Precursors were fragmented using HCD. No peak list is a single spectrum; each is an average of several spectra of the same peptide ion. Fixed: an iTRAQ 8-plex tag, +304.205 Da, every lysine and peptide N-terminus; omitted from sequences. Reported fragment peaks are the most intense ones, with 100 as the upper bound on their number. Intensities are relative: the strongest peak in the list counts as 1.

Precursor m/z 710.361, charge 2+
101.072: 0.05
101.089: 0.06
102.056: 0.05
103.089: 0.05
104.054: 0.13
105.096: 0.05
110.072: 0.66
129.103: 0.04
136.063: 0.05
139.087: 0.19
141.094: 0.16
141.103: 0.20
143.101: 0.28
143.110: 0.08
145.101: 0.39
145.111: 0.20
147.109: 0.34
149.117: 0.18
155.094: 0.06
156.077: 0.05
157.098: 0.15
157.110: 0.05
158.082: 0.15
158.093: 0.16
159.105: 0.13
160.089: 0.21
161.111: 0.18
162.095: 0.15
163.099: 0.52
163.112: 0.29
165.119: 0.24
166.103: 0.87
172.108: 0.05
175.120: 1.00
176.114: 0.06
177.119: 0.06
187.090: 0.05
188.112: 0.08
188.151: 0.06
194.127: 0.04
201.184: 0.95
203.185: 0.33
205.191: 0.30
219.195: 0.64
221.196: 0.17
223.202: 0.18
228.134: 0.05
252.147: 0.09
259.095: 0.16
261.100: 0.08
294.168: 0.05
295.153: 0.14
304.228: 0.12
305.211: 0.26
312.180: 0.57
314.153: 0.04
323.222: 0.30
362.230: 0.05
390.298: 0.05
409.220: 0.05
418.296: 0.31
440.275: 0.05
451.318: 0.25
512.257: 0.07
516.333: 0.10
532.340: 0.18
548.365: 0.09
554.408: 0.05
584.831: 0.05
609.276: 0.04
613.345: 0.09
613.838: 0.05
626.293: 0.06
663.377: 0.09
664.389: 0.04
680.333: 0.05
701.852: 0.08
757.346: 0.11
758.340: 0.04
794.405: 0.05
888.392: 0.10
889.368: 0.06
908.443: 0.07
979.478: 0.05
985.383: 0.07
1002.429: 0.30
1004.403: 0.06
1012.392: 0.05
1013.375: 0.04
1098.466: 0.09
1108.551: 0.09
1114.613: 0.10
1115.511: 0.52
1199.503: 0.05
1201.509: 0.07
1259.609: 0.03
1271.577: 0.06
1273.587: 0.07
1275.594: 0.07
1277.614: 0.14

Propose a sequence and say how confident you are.
LNMMNAEHR (prob. 0.99)

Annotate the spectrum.
102.056 = E immonium, 104.054 = M immonium, 110.072 = H immonium, 157.110 = y1-H2O, 158.093 = y1-NH3, 175.120 = y1, 294.168 = y2-H2O, 295.153 = y2-NH3, 305.211 = whole tag, 312.180 = y2, 390.298 = a1, 418.296 = b1, 512.257 = y4, 532.340 = b2, 609.276 = y5-NH3, 626.293 = y5, 663.377 = b3, 664.389 = b3 isotope, 701.852 = p-NH3++, 757.346 = y6, 758.340 = y6 isotope, 794.405 = b4, 888.392 = y7, 908.443 = b5, 979.478 = b6, 985.383 = y8-NH3, 1002.429 = y8, 1108.551 = b7

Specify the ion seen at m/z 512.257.
At m/z 512.257: y4, corresponding to the last 4 residues (AEHR), charge 1+.

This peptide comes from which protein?
Probable Fe(2+)-trafficking protein (yggX, P0A8P3), residues 55 to 63.

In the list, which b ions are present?
b1, b2, b3, b4, b5, b6 and b7.